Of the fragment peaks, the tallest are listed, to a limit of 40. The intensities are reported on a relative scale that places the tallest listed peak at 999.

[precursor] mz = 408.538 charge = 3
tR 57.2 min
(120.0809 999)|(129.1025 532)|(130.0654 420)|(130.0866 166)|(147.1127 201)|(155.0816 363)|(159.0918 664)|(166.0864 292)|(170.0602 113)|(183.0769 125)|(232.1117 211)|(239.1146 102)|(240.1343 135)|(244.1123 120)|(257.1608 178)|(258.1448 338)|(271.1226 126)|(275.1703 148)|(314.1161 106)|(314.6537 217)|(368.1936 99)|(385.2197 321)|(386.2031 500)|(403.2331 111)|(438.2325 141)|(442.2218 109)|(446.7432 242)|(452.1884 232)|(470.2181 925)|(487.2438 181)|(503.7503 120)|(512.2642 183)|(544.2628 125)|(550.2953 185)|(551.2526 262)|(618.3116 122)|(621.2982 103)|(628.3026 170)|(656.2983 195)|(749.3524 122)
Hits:
  EAMRWFQQK - confident, 99%
Modifications: none | Elemental formula: C55H82N16O14S | Theoretical neutral mass: 1222.5917 Da | Share of listed intensity explained: 66% | Bond coverage: 6 of 8 | Protein match: Large ribosomal subunit protein uL5 (RPL11, P62913) | Position in protein: 161-169 | Organism: Homo sapiens | Observed mass: 1222.592 Da
Annotation: [(120.08, "imm. F"), (129.10, "y1-18"), (130.09, "y1-17"), (147.11, "y1"), (159.09, "imm. W"), (183.08, "b2-18"), (257.16, "y2-18"), (258.14, "y2-17"), (275.17, "y2"), (314.12, "b3-18"), (385.22, "y3-18"), (386.20, "y3-17"), (403.23, "y3"), (438.23, "y6-17^2"), (446.74, "y6^2"), (470.22, "b4-18"), (503.75, "y7-17^2"), (512.26, "y7^2"), (550.30, "y4"), (618.31, "internal RWFQ"), (621.30, "internal MRWF"), (656.30, "b5-18")]

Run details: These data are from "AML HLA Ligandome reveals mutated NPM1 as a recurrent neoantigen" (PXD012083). organism=Homo sapiens. The peptides under study were measured in the absence of a protease digestion step. Fragment ions were generated by HCD.